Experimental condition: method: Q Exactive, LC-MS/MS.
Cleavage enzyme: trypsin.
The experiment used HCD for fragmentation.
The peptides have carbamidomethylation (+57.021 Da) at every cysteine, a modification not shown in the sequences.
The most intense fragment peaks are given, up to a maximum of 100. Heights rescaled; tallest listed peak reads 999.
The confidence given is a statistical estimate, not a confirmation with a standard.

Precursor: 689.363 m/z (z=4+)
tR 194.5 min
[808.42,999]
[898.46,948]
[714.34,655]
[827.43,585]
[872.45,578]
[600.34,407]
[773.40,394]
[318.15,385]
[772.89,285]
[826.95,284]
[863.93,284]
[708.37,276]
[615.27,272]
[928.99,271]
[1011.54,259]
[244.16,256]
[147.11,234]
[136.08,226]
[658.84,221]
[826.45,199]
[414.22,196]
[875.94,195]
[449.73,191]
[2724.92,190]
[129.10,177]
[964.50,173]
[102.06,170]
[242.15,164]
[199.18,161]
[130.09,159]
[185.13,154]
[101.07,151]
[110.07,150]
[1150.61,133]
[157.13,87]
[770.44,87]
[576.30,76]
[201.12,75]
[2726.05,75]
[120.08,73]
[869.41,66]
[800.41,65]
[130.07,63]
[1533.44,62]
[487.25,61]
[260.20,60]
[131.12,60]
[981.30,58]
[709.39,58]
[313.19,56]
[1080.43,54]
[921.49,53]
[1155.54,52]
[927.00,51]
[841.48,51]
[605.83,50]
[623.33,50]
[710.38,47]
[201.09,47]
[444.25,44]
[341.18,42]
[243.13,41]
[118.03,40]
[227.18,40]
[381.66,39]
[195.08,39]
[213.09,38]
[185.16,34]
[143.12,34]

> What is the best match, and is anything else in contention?
[Acetyl]-ASREEVLALQAEVAQREEELNSLK
Probability: 99%
Alternative assignments: n/a

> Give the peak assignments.
101.07: imm. Q
102.06: imm. E
129.10: y1-H2O
130.09: y1-NH3
147.11: y1
157.13: int(LA-CO)
185.13: int(LA)
201.09: b2
201.12: int(SL)
242.15: int(LQ)
243.13: int(EL)
260.20: y2
313.19: int(ALQ)
414.22: b7^2+
444.25: y4-NH3
449.73: b8^2+
605.83: b11^2+
615.27: b5
623.33: y10^2+
658.84: y11^2+
708.37: y12^2+
714.34: b6
772.89: y13^2+
808.42: y14^2+
827.43: b7
863.93: y15-NH3^2+
872.45: y15^2+
898.46: b8
928.99: y16^2+
964.50: y17^2+
1011.54: b9

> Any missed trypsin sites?
2 found, after R3 and R16.

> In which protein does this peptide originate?
Adenylyltransferase and sulfurtransferase MOCS3 (MOCS3, O95396), residues 2 to 25.